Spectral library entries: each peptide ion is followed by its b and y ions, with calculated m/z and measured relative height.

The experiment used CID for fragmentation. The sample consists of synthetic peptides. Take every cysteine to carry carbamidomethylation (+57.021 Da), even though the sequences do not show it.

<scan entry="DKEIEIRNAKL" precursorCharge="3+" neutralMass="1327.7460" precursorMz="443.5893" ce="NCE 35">
<mz>130.602 132.102 166.121 223.142 243.632 244.129 260.197 308.153 331.234 373.172 445.277 486.256 543.319 599.333 601.378 607.367 615.298 714.462 728.383 843.505 884.484 956.589 998.527 1069.564 1085.631</mz>
<intensity>157 660 31 45 472 1188 356 166 16 1472 69 788 10000 6157 803 535 3032 577 135 614 80 307 38 311 1</intensity>
<assignment>"y2 2+" "y1" "y3 2+" "y4 2+" "b4 2+" "b2" "y2" "b5 2+" "y3" "b3" "y4" "b4" "y9 2+" "b10 2+" "y5" "y10 2+" "b5" "y6" "b6" "y7" "b7" "y8" "b8" "b9" "y9"</assignment>
</scan>

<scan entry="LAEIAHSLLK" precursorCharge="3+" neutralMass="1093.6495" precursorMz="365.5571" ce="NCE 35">
<mz>147.113 185.128 187.144 230.660 260.197 299.190 314.171 318.179 334.708 373.281 391.250 418.237 427.255 455.771 460.313 474.779 491.290 498.292 597.372 635.351 668.409 722.383 781.493 835.467 910.536</mz>
<intensity>112 1399 8 5 75 136 138 120 235 49 483 77 39 7979 291 67 10000 45 153 17 306 33 77 124 1</intensity>
<assignment>"y1" "b2" "y3 2+" "y4 2+" "y2" "y5 2+" "b3" "b6 2+" "y6 2+" "y3" "y7 2+" "b8 2+" "b4" "y8 2+" "y4" "b9 2+" "y9 2+" "b5" "y5" "b6" "y6" "b7" "y7" "b8" "y8"</assignment>
</scan>

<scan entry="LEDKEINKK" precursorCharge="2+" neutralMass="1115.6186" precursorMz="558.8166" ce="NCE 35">
<mz>243.134 275.208 308.153 358.161 380.240 389.251 437.753 485.764 486.256 502.275 502.335 615.298 631.377 728.383 759.472 842.425 874.499 970.520 1003.542</mz>
<intensity>2842 339 116 1780 1407 1143 10000 1034 1140 3103 3103 1750 2522 3401 3376 2152 4253 5527 150</intensity>
<assignment>"b2" "y2" "b5 2+" "b3" "y6 2+" "y3" "y7 2+" "b8 2+" "b4" "y8 2+" "y4" "b5" "y5" "b6" "y6" "b7" "y7" "b8" "y8"</assignment>
</scan>

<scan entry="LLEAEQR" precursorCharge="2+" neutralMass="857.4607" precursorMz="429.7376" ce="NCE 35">
<mz>175.119 227.175 303.178 316.654 356.218 373.196 503.257 556.298 632.300 684.356 745.384</mz>
<intensity>330 3738 624 219 980 416 2115 296 10000 344 363</intensity>
<assignment>"y1" "b2" "y2" "y5 2+" "b3" "y6 2+" "y4" "b5" "y5" "b6" "y6"</assignment>
</scan>

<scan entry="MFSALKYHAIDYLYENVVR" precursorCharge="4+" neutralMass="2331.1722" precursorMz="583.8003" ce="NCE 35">
<mz>175.119 187.132 244.153 274.187 279.116 308.674 350.513 366.148 373.256 388.207 390.206 421.217 426.550 437.185 446.748 480.904 487.299 489.747 518.599 525.266 528.280 550.269 552.279 581.807 615.968 616.341 632.672 639.321 642.335 656.351 677.854 678.364 685.362 687.005 720.027 720.853 734.385 777.395 779.405 841.428 858.926 891.962 892.489 923.448 948.504 978.487 1027.539 1030.003 1079.537 1277.635</mz>
<intensity>414 191 536 1019 173 429 118 211 840 264 1854 500 457 700 378 523 3066 399 1460 663 629 1248 2147 20 4119 4119 293 671 399 310 786 576 522 1364 1057 4517 1015 10000 2367 150 2686 214 121 800 176 76 20 69 133 39</intensity>
<assignment>"y1" "y3 2+" "y4 2+" "y2" "b2" "y5 2+" "b9 3+" "b3" "y3" "b10 3+" "y6 2+" "b7 2+" "b11 3+" "b4" "y7 2+" "b12 3+" "y4" "b8 2+" "b13 3+" "b9 2+" "y8 2+" "b5" "y13 3+" "b10 2+" "b15 3+" "y5" "y15 3+" "b11 2+" "y10 2+" "y16 3+" "y11 2+" "b6" "y17 3+" "b17 3+" "b18 3+" "b12 2+" "y18 3+" "b13 2+" "y6" "b7" "b14 2+" "y14 2+" "y7" "b15 2+" "y15 2+" "b8" "y17 2+" "b17 2+" "b18 2+" "b11"</assignment>
</scan>

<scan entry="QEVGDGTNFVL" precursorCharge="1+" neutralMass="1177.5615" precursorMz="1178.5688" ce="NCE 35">
<mz>357.177 414.198 492.282 529.225 586.247 650.351 687.294 765.378 801.337 822.399 921.468 948.406 1047.474 1050.510</mz>
<intensity>170 408 414 887 143 224 574 370 718 3677 3101 3696 10000 265</intensity>
<assignment>"b3" "b4" "y4" "b5" "b6" "y6" "b7" "y7" "b8" "y8" "y9" "b9" "b10" "y10"</assignment>
</scan>

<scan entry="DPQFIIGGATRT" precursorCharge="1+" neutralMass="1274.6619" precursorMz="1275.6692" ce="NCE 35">
<mz>377.214 448.251 488.214 505.273 562.294 601.298 675.378 714.382 771.404 788.462 828.425 899.462 935.531 1000.510 1063.589 1156.611 1160.642</mz>
<intensity>2 2 11 12 14 26 9 28 14 13 13 24 36 10 173 302 10000</intensity>
<assignment>"y3" "y4" "b4" "y5" "y6" "b5" "y7" "b6" "b7" "y8" "b8" "b9" "y9" "b10" "y10" "b11" "y11"</assignment>
</scan>